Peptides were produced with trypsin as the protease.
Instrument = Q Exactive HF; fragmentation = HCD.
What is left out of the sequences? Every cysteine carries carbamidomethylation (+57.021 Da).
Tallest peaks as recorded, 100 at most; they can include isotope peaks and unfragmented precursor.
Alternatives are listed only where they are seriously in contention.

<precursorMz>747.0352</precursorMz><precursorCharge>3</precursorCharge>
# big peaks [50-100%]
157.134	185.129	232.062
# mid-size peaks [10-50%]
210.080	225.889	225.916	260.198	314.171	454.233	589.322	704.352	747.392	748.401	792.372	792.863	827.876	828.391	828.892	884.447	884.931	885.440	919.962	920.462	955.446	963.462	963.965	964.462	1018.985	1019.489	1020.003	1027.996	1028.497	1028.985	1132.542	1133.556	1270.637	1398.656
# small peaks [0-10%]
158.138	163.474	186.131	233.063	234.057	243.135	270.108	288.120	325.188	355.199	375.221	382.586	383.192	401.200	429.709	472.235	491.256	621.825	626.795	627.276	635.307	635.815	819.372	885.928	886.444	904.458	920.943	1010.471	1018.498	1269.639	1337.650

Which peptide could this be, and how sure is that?
ALESAIANAEHNNSLDVDDLK (very high, 99%)

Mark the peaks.
- 260.198: y2 +LK
- 375.221: y3 +D
- 589.322: y5 +VD
- 704.352: y6 +D
- 904.458: y8 +SL
- 1018.498: y9 +N
- 1132.542: y10 +N
- 635.307: y11²⁺ +H
- 1398.656: y12 +E
- 792.372: y14²⁺ +NA
- 827.876: y15²⁺ +A
- 919.962: y17²⁺ +AI
- 963.462: y18²⁺ +S
- 1027.996: y19²⁺ +E
- 185.129: b2 +AL
- 314.171: b3 +E
- 401.200: b4 +S
- 472.235: b5 +A
- 626.795: y11-NH3²⁺
- 819.372: y15-NH3²⁺
- 1018.985: y19-H2O²⁺
- 383.192: b4-H2O
- 454.233: b5-H2O
- 157.134: a2
- 243.135: LE internal
- 270.108: ESA-H2O internal
- 288.120: ESA internal
- 158.138: a2+i
- 186.131: b2+i
- 635.815: y11²⁺+i
- 920.462: y17²⁺+i
- 963.965: y18²⁺+i
- 964.462: y18²⁺+2i
- 1019.489: y19-H2O²⁺+i
- 1028.497: y19²⁺+i

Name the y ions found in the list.
y2, y3, y5, y6, y8, y9, y10, y11, y12, y14, y15, y17, y18 and y19.

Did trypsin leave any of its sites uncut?
No, none.

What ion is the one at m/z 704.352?
The ion y6 gives the peak at m/z 704.352; it corresponds to the last 6 residues (DVDDLK), charge 1+.

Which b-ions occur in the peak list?
b2, b3, b4 and b5.